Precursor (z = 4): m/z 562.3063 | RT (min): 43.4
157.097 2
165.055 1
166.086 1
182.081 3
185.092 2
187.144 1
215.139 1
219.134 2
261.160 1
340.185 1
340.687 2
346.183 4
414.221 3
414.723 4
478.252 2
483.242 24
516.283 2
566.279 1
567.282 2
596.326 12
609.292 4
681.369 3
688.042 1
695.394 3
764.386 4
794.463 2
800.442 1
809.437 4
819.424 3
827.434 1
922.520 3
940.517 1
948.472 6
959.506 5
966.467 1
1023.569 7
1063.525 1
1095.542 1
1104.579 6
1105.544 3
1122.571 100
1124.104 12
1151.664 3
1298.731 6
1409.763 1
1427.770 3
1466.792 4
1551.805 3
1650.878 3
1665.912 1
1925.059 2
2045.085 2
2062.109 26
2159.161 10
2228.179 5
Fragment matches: {"a2": 157.10, "b2": 185.09, "TL-CO internal": 187.14, "TL internal": 215.14, "PLE internal": 340.19, "y3": 346.18, "b4": 478.25, "y4": 483.24, "y17++++": 516.28, "y5": 596.33, "b5": 609.29, "y17+++": 688.04, "y6": 695.39, "y7": 809.44, "b7": 819.42, "y8": 922.52, "b8": 948.47, "y9": 1023.57, "b9": 1095.54, "y10": 1151.66, "y11": 1298.73, "y12-H2O": 1409.76, "y12": 1427.77, "b13": 1551.81, "b14": 1650.88, "y16": 1925.06, "y17-NH3": 2045.09, "y17": 2062.11, "y18": 2159.16}
Candidate: SPHRMPLEFKTLNVLHNRG (0.99)
Formula: C99H160N32O26S | Calculated monoisotopic mass: 2245.1902 Da | Precursor error: +2.6 ppm | Bonds covered: 15 of 18 | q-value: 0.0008 | Protein's organism: Homo sapiens

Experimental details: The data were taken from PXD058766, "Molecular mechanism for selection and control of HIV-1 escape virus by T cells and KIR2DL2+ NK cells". Species in the dataset: Homo sapiens and Human immunodeficiency virus 1. Recorded for this sample: strain: CD4.221-C*12:02; material: B lymphoblastoid cells; treatment: HIV-1 NL4-3 PolV472A infection; genotype: virus Pol V472A mutant; time: 3 days post infection; extract: HLA class I peptides (W6/32 immunoprecipitation); fraction: odd fraction pool. Protease digestion: not performed. The mass spectrometer used for acquisition was Q Exactive HF.